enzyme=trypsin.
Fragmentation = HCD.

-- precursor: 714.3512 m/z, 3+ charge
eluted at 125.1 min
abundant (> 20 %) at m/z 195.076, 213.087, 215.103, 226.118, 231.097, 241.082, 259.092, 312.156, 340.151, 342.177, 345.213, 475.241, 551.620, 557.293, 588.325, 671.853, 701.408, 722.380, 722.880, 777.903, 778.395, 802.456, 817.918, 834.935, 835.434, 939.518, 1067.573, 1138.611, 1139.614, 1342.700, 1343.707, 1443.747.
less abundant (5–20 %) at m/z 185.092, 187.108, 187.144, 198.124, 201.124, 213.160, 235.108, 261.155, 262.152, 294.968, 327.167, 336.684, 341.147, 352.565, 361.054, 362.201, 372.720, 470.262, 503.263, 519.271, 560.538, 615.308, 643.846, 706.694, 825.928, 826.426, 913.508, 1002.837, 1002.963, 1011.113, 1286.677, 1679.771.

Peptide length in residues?
Length: 18 residues.

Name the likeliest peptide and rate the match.
EEVDPQTGFAQHTIINWR (confidence 0.99)

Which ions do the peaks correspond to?
- y14²⁺+i, 835.434
- b2, 259.092
- y7, 939.518
- a2, 231.097
- y6, 802.456
- PQ internal, 226.118
- y14²⁺, 834.935
- b2-H2O, 241.082
- DP internal, 213.087
- y5, 701.408
- y12, 1443.747
- y4, 588.325
- y9+i, 1139.614
- y12²⁺, 722.380
- y9, 1138.611
- y8, 1067.573
- y11²⁺, 671.853
- y3, 475.241
- VD internal, 215.103
- VDP internal, 312.156
- y11+i, 1343.707
- b3-H2O, 340.151
- y11, 1342.700
- PQT internal, 327.167
- DPQ internal, 341.147
- PQ-CO internal, 198.124
- y14-NH3²⁺, 826.426
- DP-CO internal, 185.092
- y14-H2O²⁺, 825.928
- y7²⁺, 470.262
- VD-CO internal, 187.108